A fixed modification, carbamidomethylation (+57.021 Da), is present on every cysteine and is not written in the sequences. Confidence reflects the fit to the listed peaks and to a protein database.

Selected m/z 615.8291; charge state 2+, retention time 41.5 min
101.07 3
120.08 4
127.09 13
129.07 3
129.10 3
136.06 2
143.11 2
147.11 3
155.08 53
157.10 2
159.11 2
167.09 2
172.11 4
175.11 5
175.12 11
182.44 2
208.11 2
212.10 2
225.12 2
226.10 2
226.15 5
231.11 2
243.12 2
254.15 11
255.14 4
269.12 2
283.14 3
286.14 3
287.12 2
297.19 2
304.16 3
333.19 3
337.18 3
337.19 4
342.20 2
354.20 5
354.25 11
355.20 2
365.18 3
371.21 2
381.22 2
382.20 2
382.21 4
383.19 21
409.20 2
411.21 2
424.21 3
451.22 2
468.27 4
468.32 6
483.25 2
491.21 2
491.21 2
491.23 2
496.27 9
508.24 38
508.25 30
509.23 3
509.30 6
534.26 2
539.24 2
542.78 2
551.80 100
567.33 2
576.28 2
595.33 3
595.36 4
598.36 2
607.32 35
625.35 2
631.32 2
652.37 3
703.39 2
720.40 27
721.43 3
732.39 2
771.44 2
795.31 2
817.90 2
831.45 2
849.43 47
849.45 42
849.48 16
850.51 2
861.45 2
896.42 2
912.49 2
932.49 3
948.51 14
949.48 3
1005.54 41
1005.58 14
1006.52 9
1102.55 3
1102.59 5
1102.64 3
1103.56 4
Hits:
1) GAPGVELVGFER: 0.99
PTMs: none | Theoretical neutral mass: 1229.6404 Da | Precursor mass error: +2.6 ppm | Matched intensity: 61% | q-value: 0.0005 | Measured neutral mass: 1229.644 Da
Annotation:
mz,ion
551.80,y10^2
155.08,int PG
849.45,y7
1005.54,y9
607.32,y5
508.25,y4
720.40,y6
383.19,int PGVE
948.51,y8
127.09,int PG-CO
254.15,int PGV
175.12,y1
496.27,int PGVEL
1102.59,y10
120.08,imm F
255.14,a4
382.21,b5
101.07,a2
129.07,b2
283.14,b4
286.14,int GVE
304.16,y2
208.11,b3-H2O
342.20,int VEL
451.22,y3
491.23,y4-NH3
542.78,y10-H2O^2
703.39,y6-NH3
831.45,y7-H2O

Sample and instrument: The sample comes from Vitis vinifera. Recorded for this sample: material: leaf apoplastic fluid; extract: apoplastic proteins, methanol/ammonium acetate precipitated, in-gel trypsin digest. Protein cleavage by trypsin. Instrument for these spectra: TripleTOF 6600.